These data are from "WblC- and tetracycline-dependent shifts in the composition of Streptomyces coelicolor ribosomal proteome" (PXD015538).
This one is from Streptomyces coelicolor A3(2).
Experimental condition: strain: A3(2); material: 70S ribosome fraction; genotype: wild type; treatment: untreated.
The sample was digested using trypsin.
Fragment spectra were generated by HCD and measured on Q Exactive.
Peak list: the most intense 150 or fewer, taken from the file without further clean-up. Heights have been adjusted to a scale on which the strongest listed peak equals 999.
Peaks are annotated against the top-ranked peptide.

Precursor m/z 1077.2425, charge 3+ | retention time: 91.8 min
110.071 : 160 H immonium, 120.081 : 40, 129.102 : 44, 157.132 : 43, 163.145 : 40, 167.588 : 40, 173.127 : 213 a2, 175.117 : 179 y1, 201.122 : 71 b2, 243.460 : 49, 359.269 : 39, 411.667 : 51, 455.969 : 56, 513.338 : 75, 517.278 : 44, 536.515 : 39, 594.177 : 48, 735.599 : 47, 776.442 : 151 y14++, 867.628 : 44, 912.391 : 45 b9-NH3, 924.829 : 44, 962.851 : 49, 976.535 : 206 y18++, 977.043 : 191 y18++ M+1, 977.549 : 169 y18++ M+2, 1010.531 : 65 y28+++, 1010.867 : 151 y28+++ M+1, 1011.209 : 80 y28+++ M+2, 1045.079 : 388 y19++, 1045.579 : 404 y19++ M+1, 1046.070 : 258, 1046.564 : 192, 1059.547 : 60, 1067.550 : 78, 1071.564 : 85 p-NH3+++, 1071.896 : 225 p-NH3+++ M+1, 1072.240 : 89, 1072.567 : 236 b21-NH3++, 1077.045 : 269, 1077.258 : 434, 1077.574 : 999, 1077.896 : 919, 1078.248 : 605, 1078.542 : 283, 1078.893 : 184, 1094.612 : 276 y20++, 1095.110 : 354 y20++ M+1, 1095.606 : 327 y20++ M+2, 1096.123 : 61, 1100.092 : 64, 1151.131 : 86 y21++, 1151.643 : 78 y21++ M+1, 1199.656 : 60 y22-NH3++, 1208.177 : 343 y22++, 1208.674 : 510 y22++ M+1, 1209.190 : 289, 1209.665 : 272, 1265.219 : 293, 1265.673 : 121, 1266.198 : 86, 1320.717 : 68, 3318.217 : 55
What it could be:
- SLGSDNQINIVHATVEALKGLQRPEEIAAR	uncertain
Measured neutral mass: 3228.706 Da